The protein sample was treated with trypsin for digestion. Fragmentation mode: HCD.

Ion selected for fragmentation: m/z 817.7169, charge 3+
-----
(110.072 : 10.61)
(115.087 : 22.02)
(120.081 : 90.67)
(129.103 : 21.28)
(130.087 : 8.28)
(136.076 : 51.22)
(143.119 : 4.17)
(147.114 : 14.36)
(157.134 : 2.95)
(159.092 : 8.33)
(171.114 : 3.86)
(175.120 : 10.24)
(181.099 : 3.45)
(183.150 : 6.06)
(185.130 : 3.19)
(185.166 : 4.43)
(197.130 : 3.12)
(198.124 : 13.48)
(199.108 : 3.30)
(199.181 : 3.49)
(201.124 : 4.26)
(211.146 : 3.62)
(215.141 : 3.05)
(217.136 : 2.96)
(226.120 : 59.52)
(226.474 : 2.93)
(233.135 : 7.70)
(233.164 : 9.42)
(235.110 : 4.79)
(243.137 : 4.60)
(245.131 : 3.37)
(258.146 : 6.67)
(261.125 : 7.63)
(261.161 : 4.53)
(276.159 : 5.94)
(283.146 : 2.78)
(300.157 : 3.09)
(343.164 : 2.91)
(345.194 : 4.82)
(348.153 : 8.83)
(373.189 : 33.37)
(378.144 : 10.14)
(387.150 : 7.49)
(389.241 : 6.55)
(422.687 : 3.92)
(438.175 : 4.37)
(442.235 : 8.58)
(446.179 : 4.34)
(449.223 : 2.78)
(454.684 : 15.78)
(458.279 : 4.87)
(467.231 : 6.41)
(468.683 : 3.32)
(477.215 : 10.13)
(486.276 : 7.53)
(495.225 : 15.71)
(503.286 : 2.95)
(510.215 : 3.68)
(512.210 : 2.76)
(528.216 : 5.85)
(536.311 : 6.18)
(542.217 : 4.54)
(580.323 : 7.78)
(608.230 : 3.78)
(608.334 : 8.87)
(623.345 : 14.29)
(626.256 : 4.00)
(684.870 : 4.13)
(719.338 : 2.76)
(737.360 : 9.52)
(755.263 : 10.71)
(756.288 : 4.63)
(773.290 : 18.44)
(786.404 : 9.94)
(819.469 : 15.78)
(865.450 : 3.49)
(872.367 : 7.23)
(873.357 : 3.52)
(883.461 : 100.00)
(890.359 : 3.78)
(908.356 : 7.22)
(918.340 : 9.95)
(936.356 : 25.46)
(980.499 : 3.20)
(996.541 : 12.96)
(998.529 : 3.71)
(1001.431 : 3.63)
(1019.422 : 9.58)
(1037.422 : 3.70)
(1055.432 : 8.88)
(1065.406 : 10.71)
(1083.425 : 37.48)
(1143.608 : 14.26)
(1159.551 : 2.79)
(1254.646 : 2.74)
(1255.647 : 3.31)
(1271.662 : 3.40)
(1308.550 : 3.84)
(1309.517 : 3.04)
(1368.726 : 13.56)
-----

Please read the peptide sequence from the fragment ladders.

The precursor sits at m/z 817.7169 with charge 3+, so the neutral mass is 2450.129 Da.

y series, read from the C-terminus, starting from water plus a proton (19.018):
y1 147.114: +128.096 = K
y2 276.159: +129.045 = E
y3 389.241: +113.082 = L/I
y4 536.311: +147.070 = F
y5 623.345: +87.034 = S
y6 786.404: +163.059 = Y
y7 883.461: +97.057 = P
y8 996.541: +113.080 = L/I
y9 1143.608: +147.067 = F
y10 1271.662: +128.054 = Q
y11 1368.726: +97.064 = P
From the last y ion up to MH+: 1082.41 = residues left unassigned

Take a proton (1.007) as the start and read the b series from the N-terminus:
b? 512.210: +511.203 = residues left unassigned
b? 626.256: +114.046 = N
b? 773.290: +147.034 = M(+15.99)
b? 936.356: +163.066 = Y
b? 1083.425: +147.069 = F
b? 1308.550: +225.125 = a gap that fits P + Q (order open)

Reading, N- to C-terminus: [511.203 Da]NM[Oxidation]YFPQFLPYSFLEK (unresolved stretches are given as masses). Leu and Ile weigh the same, so both are written L.

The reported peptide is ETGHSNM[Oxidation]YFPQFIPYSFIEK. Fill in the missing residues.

511.203 = ETGHS (calculated 511.203)
The whole peptide comes to 2450.125 Da, against 2450.129 measured.

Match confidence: 99%
Annotated peaks: 110.072 (immonium H) | 120.081 (immonium F) | 129.103 (y_1-H2O) | 130.087 (y_1-NH3) | 136.076 (immonium Y) | 147.114 (y_1) | 183.150 (internal IP-CO) | 198.124 (internal PQ-CO) | 211.146 (internal IP) | 215.141 (internal IE-CO) | 217.136 (internal FP-CO) | 226.120 (internal PQ) | 233.164 (internal FI-CO) | 235.110 (internal SF) | 243.137 (internal IE) | 245.131 (internal FP) | 258.146 (y_2-H2O) | 261.125 (internal PY) | 261.161 (internal FI) | 276.159 (y_2) | 373.189 (internal FPQ) | 378.144 (b_7-H2O++) | 387.150 (b_7++) | 389.241 (y_3) | 442.235 (y_7++) | 468.683 (b_8++) | 486.276 (internal PQFI) | 495.225 (internal PYSF) | 512.210 (b_5) | 536.311 (y_4) | 542.217 (b_9++) | 623.345 (y_5) | 626.256 (b_6) | 684.870 (y_11++) | 773.290 (b_7) | 786.404 (y_6) | 865.450 (y_7-H2O) | 883.461 (y_7) | 908.356 (a_8) | 918.340 (b_8-H2O) | 936.356 (b_8) | 996.541 (y_8) | 1019.422 (b_9-CH4SO) | 1055.432 (a_9) | 1065.406 (b_9-H2O) | 1083.425 (b_9) | 1143.608 (y_9) | 1254.646 (y_10-NH3) | 1255.647 (y_10-NH3 isotope) | 1271.662 (y_10) | 1308.550 (b_11) | 1368.726 (y_11)